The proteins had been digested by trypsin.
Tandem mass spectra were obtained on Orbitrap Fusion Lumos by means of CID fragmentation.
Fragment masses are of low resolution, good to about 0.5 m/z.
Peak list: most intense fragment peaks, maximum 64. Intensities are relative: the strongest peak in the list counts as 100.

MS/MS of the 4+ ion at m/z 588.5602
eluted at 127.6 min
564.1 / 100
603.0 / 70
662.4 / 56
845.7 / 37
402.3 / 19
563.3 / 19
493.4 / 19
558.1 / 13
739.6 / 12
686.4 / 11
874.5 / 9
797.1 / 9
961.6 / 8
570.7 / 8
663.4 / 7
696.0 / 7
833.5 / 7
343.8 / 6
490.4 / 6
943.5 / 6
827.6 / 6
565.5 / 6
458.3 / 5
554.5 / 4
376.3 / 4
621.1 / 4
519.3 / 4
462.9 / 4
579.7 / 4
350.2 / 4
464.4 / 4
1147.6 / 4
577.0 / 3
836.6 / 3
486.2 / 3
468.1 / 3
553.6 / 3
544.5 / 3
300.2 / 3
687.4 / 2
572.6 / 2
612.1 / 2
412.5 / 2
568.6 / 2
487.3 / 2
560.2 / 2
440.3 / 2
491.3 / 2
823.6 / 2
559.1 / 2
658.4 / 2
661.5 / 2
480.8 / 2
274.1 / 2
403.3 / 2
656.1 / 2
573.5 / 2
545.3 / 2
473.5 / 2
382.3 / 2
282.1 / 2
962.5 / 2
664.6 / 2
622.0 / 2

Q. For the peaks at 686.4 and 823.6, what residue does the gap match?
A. Observed 137.2, residue mass 137.1, matched to histidine (H).

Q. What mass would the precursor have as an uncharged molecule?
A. The m/z less the proton mass (1.00728), all multiplied by 4, is 2350.212 Da.

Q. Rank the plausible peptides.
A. (tmt)-MMAVPDSWPFHHPVNK(tmt) (prob. 0.99)

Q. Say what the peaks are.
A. y(4)^2 (343.8), y(1) (376.3), y(8)^3 (402.3), y(2) (490.4), y(2) isotope (491.3), y(10)^3 (493.4), y(12)-18^3 (558.1), b(3) (563.3), y(12)^3 (564.1), y(8)^2 (603.0), b(4) (662.4), b(4) isotope (663.4), y(4) (686.4), y(4) isotope (687.4), y(9)^2 (696.0), y(10)^2 (739.6), y(11)^2 (797.1), y(5) (823.6), b(12)^2 (833.5), y(12)^2 (845.7), b(6) (874.5), b(7) (961.6), b(7) isotope (962.5), b(8) (1147.6)

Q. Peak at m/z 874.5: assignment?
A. The signal at m/z 874.5 is annotated b(6): the first 6 residues (MMAVPD), charge 1+.

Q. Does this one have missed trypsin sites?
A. It has none.

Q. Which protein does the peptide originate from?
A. Transcription initiation factor TFIID subunit 1-like (TAF1L, Q8IZX4), residues 1538 to 1553 (other genes whose proteins hold it: 1).